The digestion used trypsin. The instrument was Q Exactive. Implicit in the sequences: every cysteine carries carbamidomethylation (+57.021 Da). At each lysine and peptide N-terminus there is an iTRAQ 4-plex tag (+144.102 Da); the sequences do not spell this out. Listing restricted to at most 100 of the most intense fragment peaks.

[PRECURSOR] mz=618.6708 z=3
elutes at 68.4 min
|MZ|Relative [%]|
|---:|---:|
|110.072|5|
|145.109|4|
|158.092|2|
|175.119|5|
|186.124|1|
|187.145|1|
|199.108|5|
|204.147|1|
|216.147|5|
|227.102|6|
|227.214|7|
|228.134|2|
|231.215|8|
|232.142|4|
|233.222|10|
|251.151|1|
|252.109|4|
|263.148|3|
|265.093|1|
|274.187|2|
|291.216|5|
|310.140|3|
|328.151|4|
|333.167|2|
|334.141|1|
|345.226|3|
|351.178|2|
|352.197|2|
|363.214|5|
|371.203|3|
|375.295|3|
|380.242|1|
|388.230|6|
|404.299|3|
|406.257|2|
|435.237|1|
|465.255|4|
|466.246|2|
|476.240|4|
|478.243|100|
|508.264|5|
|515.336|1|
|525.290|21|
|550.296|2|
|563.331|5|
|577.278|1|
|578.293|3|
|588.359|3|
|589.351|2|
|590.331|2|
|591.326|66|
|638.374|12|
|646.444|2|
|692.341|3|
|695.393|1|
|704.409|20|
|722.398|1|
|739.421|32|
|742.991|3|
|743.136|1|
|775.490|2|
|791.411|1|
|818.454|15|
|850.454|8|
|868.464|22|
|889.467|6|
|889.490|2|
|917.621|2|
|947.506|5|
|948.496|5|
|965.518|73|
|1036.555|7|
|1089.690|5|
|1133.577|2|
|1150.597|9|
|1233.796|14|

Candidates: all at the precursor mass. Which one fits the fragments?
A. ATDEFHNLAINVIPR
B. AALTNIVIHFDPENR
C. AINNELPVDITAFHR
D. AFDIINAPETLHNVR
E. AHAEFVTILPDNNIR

D
How many b and y ions match? 2 for A, 2 for B, 2 for C, 18 for D and 2 for E.

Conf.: secure, 99%
Assigned peaks: y1 175.119, y2 274.187, y3 388.230, y4 525.290, y4 2+ 263.148, y5 638.374, y6 739.421, y7 868.464, y8 965.518, y9 1036.555, y10 1150.597, b1 216.147, b2 363.214, b3 478.243, b4 591.326, b5 704.409, b6 818.454, b7 889.490, y1-NH3 158.092, y3-NH3 371.203, y4-NH3 508.264, y6-NH3 722.398, y7-H2O 850.454, y8-H2O 947.506, y8-NH3 948.496, y10-NH3 1133.577, a4 563.331, internal PE-CO 199.108, internal PE 227.102, internal IN 228.134, internal LH 251.151, internal HN 252.109, internal PET-H2O 310.140, internal PET 328.151, internal HNV 351.178, internal TLH 352.197, internal PETLH 578.293, internal PETLHN 692.341, Imm-H 110.072, tag ion 145.109